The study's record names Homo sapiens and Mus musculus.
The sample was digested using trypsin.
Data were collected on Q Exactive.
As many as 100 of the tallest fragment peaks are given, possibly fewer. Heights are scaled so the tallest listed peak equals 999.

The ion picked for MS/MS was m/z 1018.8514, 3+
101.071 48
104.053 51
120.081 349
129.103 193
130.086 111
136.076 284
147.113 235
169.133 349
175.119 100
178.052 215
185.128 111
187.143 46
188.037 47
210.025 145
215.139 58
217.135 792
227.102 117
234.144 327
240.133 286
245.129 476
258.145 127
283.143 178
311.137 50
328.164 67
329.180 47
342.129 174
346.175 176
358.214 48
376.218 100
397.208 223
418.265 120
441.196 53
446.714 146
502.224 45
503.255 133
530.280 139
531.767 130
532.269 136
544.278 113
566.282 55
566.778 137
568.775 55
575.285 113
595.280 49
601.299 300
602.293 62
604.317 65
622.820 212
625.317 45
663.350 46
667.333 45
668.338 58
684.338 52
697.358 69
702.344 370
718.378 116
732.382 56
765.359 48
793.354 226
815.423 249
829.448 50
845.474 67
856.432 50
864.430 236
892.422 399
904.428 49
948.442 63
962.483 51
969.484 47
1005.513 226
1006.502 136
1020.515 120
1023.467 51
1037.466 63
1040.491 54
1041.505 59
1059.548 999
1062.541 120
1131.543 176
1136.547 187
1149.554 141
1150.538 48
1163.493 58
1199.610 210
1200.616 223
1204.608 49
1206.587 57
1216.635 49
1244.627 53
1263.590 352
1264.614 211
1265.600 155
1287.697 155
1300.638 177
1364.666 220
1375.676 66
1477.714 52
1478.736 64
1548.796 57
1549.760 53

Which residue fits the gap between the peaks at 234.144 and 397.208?
Taking the difference yields 163.064, in agreement with tyrosine (Y), residue mass 163.063.

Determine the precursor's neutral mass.
It comes to 3053.532 Da, via (m/z − 1.00728) × 3.

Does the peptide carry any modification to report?
Yes; carbamidomethylation on C8 and oxidation on M19.

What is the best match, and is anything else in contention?
- IMPFTSSC(cam)LVIGSLALTGM(ox)PFLTGFYSK (confidence 0.99)

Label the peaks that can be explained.
y1 (147.113), y2 (234.144), y3 (397.208), y4 (544.278), y5 (601.299), y6 (702.344), y7 (815.423), y8 (962.483), y9 (1059.548), y9²⁺ (530.280), y10 (1206.587), y11 (1263.590), y12 (1364.666), y13 (1477.714), y14 (1548.796), b2 (245.129), b9 (1037.466), b10 (1136.547), y1-H2O (129.103), y1-NH3 (130.086), y6-H2O (684.338), y10-NH3²⁺ (595.280), y11-CH4SO (1199.610), b13-H2O (1375.676), a2 (217.135), internal-LA (185.128), internal-LT-CO (187.143), internal-LT (215.139), internal-IGS-H2O (240.133), internal-IGS (258.145), internal-FY-CO (283.143), internal-FY (311.137), internal-PFT-H2O (328.164), internal-GSLA (329.180), internal-PFT (346.175), internal-PFL (358.214), internal-PFLTGF (663.350), imm. M (104.053), imm. F (120.081), imm. Y (136.076), y11-CH4SO+i (1200.616)

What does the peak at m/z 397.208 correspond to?
Peak m/z 397.208 -> y3: the last 3 residues (YSK), charge 1+.